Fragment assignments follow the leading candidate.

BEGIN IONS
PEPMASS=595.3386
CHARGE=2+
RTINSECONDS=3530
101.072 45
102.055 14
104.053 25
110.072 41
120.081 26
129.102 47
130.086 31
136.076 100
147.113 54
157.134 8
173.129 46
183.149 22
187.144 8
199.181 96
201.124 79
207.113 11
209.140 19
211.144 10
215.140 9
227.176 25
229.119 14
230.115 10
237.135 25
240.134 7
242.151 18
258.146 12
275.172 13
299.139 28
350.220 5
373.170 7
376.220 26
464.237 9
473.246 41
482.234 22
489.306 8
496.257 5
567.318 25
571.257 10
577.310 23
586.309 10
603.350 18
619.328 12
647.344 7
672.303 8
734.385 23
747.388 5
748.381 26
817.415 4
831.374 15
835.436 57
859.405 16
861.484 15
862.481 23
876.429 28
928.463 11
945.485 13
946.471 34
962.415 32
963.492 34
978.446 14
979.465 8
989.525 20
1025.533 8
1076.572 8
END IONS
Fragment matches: 147.113: y1 +K, 275.172: y2 +Q, 376.220: y3 +T, 489.306: y4 +L, 603.350: y5 +N, 734.385: y6 +M, 835.436: y7 +T, 963.492: y8 +Q, 1076.572: y9 +L, 227.176: b2 +LL, 129.102: y1-H2O, 130.086: y1-NH3, 258.146: y2-NH3, 817.415: y7-H2O, 945.485: y8-H2O, 946.471: y8-NH3, 473.246: y8-H2O++, 199.181: a2, 101.072: Q immonium, 104.053: M immonium
Candidate sequences: {"LLQTMNLTQK": "90%"}
Modified residues: none
Elemental formula: C51H92N14O16S
Calculated mass: 1188.6536 Da
Intensity explained: 42%
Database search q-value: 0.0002
Protein match: WASH complex subunit 4 (Washc4, Q3UMB9)
Protein positions: 1102-1111
Organism: Mus musculus
Neutral mass: 1188.663 Da

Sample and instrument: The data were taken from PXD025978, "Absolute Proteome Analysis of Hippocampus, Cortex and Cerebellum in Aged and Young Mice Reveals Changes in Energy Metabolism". The analysed material came from Mus musculus. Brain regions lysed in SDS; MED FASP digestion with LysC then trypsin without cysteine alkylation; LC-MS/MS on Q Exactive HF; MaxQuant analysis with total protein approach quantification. Sample details: strain: C57BL/10J; extract: SDS lysate, MED FASP LysC and trypsin digest. The protease used was trypsin. Instrument used: Q Exactive HF. Fragmentation used: HCD.